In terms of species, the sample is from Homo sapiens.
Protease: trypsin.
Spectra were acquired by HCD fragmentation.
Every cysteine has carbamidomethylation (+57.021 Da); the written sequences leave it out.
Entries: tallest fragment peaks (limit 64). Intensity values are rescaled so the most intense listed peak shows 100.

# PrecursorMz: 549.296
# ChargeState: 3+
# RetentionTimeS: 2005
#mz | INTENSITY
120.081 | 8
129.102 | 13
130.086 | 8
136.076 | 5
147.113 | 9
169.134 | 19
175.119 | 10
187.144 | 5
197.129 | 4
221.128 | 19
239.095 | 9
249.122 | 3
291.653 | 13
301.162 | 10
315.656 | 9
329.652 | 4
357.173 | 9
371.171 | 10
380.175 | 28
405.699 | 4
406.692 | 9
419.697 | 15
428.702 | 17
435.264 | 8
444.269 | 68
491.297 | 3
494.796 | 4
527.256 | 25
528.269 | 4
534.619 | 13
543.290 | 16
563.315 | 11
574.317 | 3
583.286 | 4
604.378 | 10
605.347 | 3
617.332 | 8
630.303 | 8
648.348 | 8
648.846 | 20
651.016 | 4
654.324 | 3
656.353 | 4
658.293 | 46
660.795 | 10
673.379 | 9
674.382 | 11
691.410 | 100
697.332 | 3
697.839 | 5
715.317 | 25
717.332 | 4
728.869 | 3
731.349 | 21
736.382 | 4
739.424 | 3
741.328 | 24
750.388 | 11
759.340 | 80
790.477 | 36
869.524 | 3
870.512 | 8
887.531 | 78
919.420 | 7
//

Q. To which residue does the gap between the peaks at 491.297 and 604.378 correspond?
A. The peaks are 113.081 apart, matching leucine or isoleucine (L/I) with residue mass 113.084.

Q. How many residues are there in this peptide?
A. 15 residues long.

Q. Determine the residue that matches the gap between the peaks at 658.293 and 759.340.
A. The residue matching the gap of 101.047 is threonine (T), residue mass 101.048.

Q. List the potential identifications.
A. GSRPEMTPVSLRSTK
How sure: 99%

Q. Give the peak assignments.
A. y6 (691.41); b7 (759.34); y8 (887.53); y8^2 (444.27); b6 (658.29); y7 (790.48); b7^2 (380.18); b5 (527.26); b7-H2O (741.33); a7 (731.35); PV-CO internal (169.13); b8^2 (428.70); prec-H2O^3 (543.29); b8-H2O^2 (419.70); y1-H2O (129.10); b14^2 (750.39); y6-NH3 (674.38); b3 (301.16); y5 (604.38); b7-H2O^2 (371.17); y1 (147.11); y1-NH3 (130.09); y8-H2O^2 (435.26); a6 (630.30); y8-NH3 (870.51); b12^2 (656.35); PV internal (197.13); y9^2 (494.80); b6^2 (329.65); y8-H2O (869.52); y4 (491.30)